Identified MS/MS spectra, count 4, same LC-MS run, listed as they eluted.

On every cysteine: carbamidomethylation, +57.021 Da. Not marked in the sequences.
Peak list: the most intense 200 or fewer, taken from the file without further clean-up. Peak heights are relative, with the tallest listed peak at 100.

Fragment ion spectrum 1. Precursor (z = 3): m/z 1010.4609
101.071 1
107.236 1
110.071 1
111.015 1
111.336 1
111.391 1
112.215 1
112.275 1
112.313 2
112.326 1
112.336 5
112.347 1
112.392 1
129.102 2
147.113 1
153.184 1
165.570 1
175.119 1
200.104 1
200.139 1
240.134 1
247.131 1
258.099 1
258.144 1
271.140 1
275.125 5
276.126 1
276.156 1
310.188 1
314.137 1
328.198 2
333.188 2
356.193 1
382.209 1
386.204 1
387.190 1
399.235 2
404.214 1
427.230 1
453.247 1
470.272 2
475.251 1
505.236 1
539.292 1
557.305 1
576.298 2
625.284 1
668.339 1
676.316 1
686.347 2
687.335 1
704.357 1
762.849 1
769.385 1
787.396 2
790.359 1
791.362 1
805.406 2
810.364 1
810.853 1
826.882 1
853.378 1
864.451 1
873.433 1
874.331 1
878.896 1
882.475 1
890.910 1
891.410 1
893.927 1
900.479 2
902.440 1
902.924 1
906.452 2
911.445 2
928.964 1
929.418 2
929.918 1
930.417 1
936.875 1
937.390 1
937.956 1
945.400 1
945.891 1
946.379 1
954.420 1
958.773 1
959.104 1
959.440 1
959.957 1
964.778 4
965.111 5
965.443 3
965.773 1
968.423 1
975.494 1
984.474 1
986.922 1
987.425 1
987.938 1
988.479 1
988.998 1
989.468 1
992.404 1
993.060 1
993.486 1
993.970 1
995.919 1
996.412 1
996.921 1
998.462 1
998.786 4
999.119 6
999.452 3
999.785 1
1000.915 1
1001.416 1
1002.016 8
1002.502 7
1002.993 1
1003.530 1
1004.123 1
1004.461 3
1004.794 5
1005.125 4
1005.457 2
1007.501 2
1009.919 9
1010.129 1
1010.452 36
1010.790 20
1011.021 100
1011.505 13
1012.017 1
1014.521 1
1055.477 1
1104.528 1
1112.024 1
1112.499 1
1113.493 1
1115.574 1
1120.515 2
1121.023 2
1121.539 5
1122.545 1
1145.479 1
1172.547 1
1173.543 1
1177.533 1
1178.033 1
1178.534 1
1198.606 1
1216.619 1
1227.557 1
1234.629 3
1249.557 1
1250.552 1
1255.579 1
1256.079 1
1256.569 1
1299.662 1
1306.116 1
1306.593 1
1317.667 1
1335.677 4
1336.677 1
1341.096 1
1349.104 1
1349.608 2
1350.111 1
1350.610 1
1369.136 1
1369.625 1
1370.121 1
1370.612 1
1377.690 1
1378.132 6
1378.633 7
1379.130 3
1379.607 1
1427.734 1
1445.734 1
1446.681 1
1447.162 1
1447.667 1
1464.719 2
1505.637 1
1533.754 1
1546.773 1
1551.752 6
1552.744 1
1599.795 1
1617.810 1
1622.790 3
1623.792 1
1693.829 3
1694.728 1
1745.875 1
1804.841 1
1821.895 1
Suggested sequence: HHGSTGVNPGIDTHNQQHGTTGGYAGDTGR
Estimated confidence: 90%
Formula: C123H185N45O46
Peak labels:
101.071 Imm-Q
110.071 Imm-H
175.119 y1
240.134 TGV-H2O internal
247.131 a2
258.144 TGV internal
271.140 GVN internal
275.125 b2
276.126 b2 isotope
314.137 b3-H2O
333.188 y3
382.209 NPGI internal
387.190 GIDT internal
505.236 y5
625.284 y13++
676.316 b7
762.849 b15++
790.359 b8
791.362 b8 isotope
810.364 y16++
826.882 b16++
853.378 y9
878.896 y17++
890.910 b17++
891.410 b17++ isotope
929.418 y18++
929.918 y18++ isotope
930.417 y18++ 2nd isotope
937.390 y10-NH3
954.420 y10
964.778 y29+++
965.111 y29+++ isotope
965.443 y29+++ 2nd isotope
965.773 y29+++ 3rd isotope
986.922 y19++
987.425 y19++ isotope
1004.461 prec-H2O+++
1004.794 prec-H2O+++ isotope
1005.125 prec-H2O+++ 2nd isotope
1005.457 prec-H2O+++ 3rd isotope
1055.477 y11
1112.499 y12
1113.493 y12 isotope
1120.515 y22++
1121.023 y22++ isotope
1172.547 b12
1173.543 b12 isotope
1177.533 y23++
1178.033 y23++ isotope
1178.534 y23++ 2nd isotope
1227.557 b24++
1249.557 y13
1250.552 y13 isotope
1255.579 y25++
1256.079 y25++ isotope
1306.116 y26++
1341.096 y27-NH3++
1349.104 b27++
1349.608 y27++
1350.111 y27++ isotope
1350.610 y27++ 2nd isotope
1369.136 y28-H2O++
1378.132 y28++
1378.633 y28++ isotope
1379.130 y28++ 2nd isotope
Probable co-eluting peptide: AKQAASETLNTTTQTAQEK/2 at m/z 1011.02, with y1 147.113, b2 200.139, y2 276.156, b3 328.198, b4 399.235, y3 404.214, b5 470.272, y4 475.251, b6 557.305, y5 576.298, b7 686.347, y6 704.357, b8 787.396, y7 805.406, b9 900.479, y8 906.452, y9 1007.501, b10 1014.521, b11 1115.574, y10 1121.539, b12 1216.619, y11 1234.629, b13 1317.667, y12 1335.677, b14 1445.734, y13 1464.719, b15 1546.773, y14 1551.752, b16 1617.810, y15 1622.790, y16 1693.829, b17 1745.875, y17 1821.895

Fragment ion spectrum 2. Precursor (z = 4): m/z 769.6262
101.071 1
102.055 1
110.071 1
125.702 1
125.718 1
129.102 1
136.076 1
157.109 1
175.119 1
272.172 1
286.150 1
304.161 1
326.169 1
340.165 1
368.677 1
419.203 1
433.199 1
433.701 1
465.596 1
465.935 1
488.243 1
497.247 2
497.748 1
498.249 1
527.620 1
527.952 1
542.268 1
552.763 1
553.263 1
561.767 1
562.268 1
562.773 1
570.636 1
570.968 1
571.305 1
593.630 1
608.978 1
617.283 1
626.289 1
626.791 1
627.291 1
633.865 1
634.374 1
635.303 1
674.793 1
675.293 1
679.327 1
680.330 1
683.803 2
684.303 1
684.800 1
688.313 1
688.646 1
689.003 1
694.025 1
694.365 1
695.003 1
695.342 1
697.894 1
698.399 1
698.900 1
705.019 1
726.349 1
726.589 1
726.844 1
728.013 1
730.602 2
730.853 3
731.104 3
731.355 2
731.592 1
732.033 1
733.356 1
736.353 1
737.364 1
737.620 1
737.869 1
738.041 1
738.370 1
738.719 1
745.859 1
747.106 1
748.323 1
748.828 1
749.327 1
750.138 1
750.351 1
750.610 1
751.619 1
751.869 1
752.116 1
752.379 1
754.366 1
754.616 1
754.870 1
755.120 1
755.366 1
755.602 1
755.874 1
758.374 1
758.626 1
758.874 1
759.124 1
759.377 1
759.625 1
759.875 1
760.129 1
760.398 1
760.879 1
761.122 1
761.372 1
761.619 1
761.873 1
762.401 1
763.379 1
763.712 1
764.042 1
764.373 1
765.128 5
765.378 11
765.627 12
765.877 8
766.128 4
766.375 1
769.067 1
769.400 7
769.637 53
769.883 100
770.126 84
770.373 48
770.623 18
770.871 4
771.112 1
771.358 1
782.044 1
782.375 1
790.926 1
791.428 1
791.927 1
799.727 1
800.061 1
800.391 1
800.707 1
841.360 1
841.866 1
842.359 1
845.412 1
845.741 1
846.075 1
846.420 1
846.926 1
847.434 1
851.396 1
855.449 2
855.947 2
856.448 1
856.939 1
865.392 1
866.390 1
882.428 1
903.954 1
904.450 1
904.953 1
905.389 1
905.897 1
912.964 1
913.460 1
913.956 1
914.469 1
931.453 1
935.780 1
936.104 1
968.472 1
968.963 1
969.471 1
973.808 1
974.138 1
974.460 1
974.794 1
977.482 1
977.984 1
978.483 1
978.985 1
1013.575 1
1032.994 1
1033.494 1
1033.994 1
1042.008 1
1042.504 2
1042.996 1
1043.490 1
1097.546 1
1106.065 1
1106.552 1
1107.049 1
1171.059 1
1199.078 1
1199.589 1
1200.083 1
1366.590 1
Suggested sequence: ERQQHGEKEEDEGEQPRPFPFPRPR
Estimated confidence: 99%
Formula: C132H199N43O43
Peak labels:
101.071 Imm-Q
102.055 a1
110.071 Imm-H
157.109 y1-H2O
175.119 y1
272.172 y2
286.150 b2
340.165 b5++
368.677 b6++
433.199 b7++
433.701 b7++ isotope
465.596 y11+++
465.935 y11+++ isotope
488.243 b8-H2O++
497.247 b8++
497.748 b8++ isotope
498.249 b8++ 2nd isotope
527.620 y13+++
527.952 y13+++ isotope
542.268 b4
552.763 b9-H2O++
553.263 b9-H2O++ isotope
561.767 b9++
562.268 b9++ isotope
562.773 b9++ 2nd isotope
570.636 y14+++
570.968 y14+++ isotope
571.305 y14+++ 2nd isotope
608.978 y15+++
617.283 b10-H2O++
626.289 b10++
626.791 b10++ isotope
627.291 b10++ 2nd isotope
633.865 y10++
674.793 b11-H2O++
675.293 b11-H2O++ isotope
679.327 b5
680.330 b5 isotope
683.803 b11++
684.303 b11++ isotope
684.800 b11++ 2nd isotope
688.313 b17+++
688.646 b17+++ isotope
695.003 y17+++
695.342 y17+++ isotope
697.894 y11++
698.399 y11++ isotope
698.900 y11++ 2nd isotope
736.353 b6
737.364 y24++++
737.620 y24++++ isotope
737.869 y24++++ 2nd isotope
748.323 b12++
748.828 b12++ isotope
749.327 b12++ 2nd isotope
765.128 prec-H2O++++
765.378 prec-NH3++++
765.627 prec-NH3++++ isotope
765.877 prec-NH3++++ 2nd isotope
766.128 prec-NH3++++ 3rd isotope
790.926 y13++
791.428 y13++ isotope
791.927 y13++ 2nd isotope
799.727 y20+++
800.061 y20+++ isotope
800.391 y20+++ 2nd isotope
841.360 b14++
841.866 b14++ isotope
845.412 y21+++
845.741 y21+++ isotope
846.075 y21+++ 2nd isotope
855.449 y14++
855.947 y14++ isotope
856.448 y14++ 2nd isotope
865.392 b7
866.390 b7 isotope
903.954 y15-H2O++
904.450 y15-NH3++
904.953 y15-NH3++ isotope
905.389 b15++
905.897 b15++ isotope
912.964 y15++
913.460 y15++ isotope
913.956 y15++ 2nd isotope
968.472 y16-H2O++
977.482 y16++
977.984 y16++ isotope
978.483 y16++ 2nd isotope
978.985 y16++ 3rd isotope
1013.575 y8
1032.994 y17-H2O++
1033.494 y17-H2O++ isotope
1033.994 y17-H2O++ 2nd isotope
1042.008 y17++
1042.504 y17++ isotope
1097.546 y18-NH3++
1106.065 y18++
1199.078 y20++
1199.589 y20++ isotope
1200.083 y20++ 2nd isotope
1366.590 b11

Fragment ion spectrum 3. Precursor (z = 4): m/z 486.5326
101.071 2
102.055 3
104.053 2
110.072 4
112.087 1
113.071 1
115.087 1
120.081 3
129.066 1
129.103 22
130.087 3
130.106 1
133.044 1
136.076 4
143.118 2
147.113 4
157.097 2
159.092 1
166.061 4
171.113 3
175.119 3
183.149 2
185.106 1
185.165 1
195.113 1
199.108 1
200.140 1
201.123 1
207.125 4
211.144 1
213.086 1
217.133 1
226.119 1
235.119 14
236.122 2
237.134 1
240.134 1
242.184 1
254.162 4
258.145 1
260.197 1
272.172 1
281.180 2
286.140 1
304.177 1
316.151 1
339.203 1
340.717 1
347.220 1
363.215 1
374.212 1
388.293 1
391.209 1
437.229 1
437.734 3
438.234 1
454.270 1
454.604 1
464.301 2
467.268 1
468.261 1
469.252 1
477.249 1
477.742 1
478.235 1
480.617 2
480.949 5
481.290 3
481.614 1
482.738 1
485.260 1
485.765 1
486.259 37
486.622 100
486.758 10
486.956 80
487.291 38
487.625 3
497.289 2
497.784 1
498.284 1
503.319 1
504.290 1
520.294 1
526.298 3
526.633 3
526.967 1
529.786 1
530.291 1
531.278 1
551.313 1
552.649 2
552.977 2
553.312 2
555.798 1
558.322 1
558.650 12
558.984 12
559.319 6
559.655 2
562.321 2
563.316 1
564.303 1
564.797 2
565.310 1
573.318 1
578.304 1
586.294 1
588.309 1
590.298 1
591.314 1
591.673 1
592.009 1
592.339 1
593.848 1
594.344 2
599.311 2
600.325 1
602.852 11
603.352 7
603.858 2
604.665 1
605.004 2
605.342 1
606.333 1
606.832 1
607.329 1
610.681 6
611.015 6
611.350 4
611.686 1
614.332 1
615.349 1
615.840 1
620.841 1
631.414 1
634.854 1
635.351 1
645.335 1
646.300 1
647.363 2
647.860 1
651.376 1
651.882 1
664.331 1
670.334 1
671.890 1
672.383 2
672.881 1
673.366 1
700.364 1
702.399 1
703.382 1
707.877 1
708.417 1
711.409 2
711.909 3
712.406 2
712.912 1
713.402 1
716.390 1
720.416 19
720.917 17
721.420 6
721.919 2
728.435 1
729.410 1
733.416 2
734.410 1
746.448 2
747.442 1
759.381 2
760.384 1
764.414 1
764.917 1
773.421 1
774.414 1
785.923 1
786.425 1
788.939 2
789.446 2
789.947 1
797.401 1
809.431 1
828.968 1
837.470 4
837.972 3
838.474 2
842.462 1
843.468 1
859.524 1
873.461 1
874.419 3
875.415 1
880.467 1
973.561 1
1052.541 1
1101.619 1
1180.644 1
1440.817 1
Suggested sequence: LGVPHPLQQNLDKDKIK
Estimated confidence: 99%
Formula: C87H147N25O25
Peak labels:
101.071 Imm-Q
110.072 Imm-H
129.103 y1-H2O
130.087 y1-NH3
130.106 y1-H2O isotope
143.118 a2
147.113 y1
171.113 b2
211.144 y5+++
242.184 a3
260.197 y2
339.203 PLQ internal
388.293 y3
391.209 GVPH internal
480.617 y12+++
503.319 y4
504.290 b5
526.298 y13+++
526.633 y13+++ isotope
526.967 y13+++ 2nd isotope
551.313 y9++
558.650 y14+++
558.984 y14+++ isotope
559.319 y14+++ 2nd isotope
559.655 y14+++ 3rd isotope
573.318 PHPLQ internal
591.673 y15+++
592.009 y15+++ isotope
592.339 y15+++ 2nd isotope
606.832 y10-NH3++
607.329 y10-NH3++ isotope
610.681 y16+++
611.015 y16+++ isotope
611.350 y16+++ 2nd isotope
611.686 y16+++ 3rd isotope
615.349 y10++
631.414 y5
671.890 y11++
711.409 y12-H2O++
711.909 y12-H2O++ isotope
712.406 y12-H2O++ 2nd isotope
712.912 y12-H2O++ 3rd isotope
720.416 y12++
720.917 y12++ isotope
721.420 y12++ 2nd isotope
721.919 y12++ 3rd isotope
728.435 y6-H2O
729.410 y6-NH3
746.448 y6
788.939 y13++
789.446 y13++ isotope
789.947 y13++ 2nd isotope
837.470 y14++
837.972 y14++ isotope
838.474 y14++ 2nd isotope
842.462 b15++
859.524 y7
973.561 y8
1101.619 y9
1180.644 b11-NH3

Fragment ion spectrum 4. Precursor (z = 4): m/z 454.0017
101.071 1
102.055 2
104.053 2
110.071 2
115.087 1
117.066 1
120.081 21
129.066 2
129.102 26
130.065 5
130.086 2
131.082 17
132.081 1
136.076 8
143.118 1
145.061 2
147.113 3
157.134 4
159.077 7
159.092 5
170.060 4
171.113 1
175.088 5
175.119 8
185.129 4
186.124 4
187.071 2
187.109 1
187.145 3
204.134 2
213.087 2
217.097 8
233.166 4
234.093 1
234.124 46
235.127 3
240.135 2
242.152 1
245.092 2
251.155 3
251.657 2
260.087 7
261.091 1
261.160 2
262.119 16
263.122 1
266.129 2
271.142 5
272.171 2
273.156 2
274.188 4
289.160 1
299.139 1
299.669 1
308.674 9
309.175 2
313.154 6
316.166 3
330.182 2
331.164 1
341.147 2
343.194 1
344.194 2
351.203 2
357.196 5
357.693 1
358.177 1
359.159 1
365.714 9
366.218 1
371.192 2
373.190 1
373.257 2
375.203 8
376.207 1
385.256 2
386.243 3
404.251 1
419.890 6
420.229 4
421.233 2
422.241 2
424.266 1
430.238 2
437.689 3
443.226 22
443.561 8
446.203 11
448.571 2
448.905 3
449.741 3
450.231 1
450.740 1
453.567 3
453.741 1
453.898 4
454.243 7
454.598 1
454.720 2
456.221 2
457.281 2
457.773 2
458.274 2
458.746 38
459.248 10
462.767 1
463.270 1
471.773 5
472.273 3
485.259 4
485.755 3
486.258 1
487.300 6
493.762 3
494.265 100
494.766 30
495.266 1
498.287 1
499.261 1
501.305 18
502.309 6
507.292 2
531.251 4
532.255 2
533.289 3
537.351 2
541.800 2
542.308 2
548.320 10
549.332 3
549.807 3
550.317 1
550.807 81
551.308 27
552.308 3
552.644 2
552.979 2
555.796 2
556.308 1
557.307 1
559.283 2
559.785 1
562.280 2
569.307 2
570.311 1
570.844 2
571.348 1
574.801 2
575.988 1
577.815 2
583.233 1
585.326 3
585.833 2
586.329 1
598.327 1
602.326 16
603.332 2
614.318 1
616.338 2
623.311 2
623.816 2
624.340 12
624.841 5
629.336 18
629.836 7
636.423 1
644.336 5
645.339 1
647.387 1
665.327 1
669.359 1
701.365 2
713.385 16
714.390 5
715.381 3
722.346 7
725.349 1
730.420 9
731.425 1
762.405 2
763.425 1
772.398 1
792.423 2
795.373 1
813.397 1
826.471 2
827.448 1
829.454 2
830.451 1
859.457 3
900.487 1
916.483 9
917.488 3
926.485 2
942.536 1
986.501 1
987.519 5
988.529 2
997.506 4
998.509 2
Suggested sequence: SASREIASGKIPDPGSLK
Estimated confidence: 99%
Formula: C77H133N23O27
Peak labels:
102.055 Imm-E
129.102 y1-H2O
130.086 y1-NH3
131.082 a2
147.113 y1
159.077 b2
242.152 y5-H2O++
251.155 y5++
251.657 y5++ isotope
266.129 b5++
273.156 SGK internal
299.669 y6-H2O++
308.674 y6++
309.175 y6++ isotope
344.194 ASGK internal
357.196 y7++
386.243 y4-H2O
404.251 y4
449.741 prec-NH3++++
485.259 b10-H2O++
494.265 b10++
494.766 b10++ isotope
495.266 b10++ 2nd isotope
501.305 y5
502.309 y5 isotope
531.251 b5
532.255 b5 isotope
541.800 b11-H2O++
549.807 y11++
550.807 b11++
551.308 b11++ isotope
556.308 b17+++
575.988 y17+++
585.326 y12++
585.833 y12++ isotope
586.329 y12++ 2nd isotope
598.327 y6-H2O
616.338 y6
644.336 b6
645.339 b6 isotope
713.385 y7
714.390 y7 isotope
715.381 b7
826.471 y8
987.519 b10
988.529 b10 isotope
Probable co-eluting peptide: NFLAGEKDNVVR/3 at m/z 454.58, with y1 175.119, b2 262.119, y2 274.188, y3 373.257, b3 375.203, y4 487.300, y5 602.326, y6 730.420, y8 916.483

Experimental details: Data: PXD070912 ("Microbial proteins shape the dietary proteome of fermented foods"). Metaproteomic survey of 17 fermented foods, each analysed in triplicate, to measure how much microbial protein contributes to the food proteome. This subset holds three tempeh runs. Conditions of this sample: material: tempeh; extract: SDS lysate, S-Trap tryptic peptides. Enzyme: trypsin. Which instrument and fragmentation? Orbitrap Exploris 480 and HCD.